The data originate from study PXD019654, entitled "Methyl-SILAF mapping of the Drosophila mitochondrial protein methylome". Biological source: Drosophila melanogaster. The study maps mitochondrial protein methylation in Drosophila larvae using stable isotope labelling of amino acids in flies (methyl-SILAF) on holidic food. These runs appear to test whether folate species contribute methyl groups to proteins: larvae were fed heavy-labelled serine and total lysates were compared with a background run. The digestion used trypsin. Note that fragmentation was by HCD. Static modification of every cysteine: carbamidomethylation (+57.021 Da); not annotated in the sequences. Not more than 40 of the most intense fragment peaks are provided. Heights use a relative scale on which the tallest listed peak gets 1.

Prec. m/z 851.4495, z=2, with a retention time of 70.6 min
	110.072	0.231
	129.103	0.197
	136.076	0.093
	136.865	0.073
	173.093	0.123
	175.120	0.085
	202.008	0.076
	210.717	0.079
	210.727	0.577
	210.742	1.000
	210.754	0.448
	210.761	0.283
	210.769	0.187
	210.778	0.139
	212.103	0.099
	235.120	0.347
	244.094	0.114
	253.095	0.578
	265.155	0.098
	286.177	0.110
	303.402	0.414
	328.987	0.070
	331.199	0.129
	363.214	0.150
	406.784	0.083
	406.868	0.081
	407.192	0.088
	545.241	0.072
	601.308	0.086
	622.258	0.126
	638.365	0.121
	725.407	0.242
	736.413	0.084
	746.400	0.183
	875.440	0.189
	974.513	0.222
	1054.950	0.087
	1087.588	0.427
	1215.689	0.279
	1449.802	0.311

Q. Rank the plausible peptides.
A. HDPHKLVEGCLIAGR
Confidence in the match: confident, 99%
Other contenders: none close

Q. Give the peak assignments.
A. 253.095 is b2 | 1087.588 is y10 | 1449.802 is y13 | 1215.689 is y11 | 725.407 is y13^2 | 110.072 is immonium H | 974.513 is y9 | 875.440 is y8 | 746.400 is y7 | 363.214 is int PHK | 175.120 is y1

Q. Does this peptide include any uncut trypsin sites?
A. Missed after K5; count 1.

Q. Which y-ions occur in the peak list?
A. y1, y7, y8, y9, y10, y11 and y13.

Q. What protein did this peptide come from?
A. NADH dehydrogenase [ubiquinone] flavoprotein 1, mitochondrial (CG11423-RA, C6SUV8), residues 358 to 372; number of other genes with the same peptide: 2.

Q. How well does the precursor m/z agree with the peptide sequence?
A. That is an error of +3.8 ppm, since the calculated m/z is 851.4463.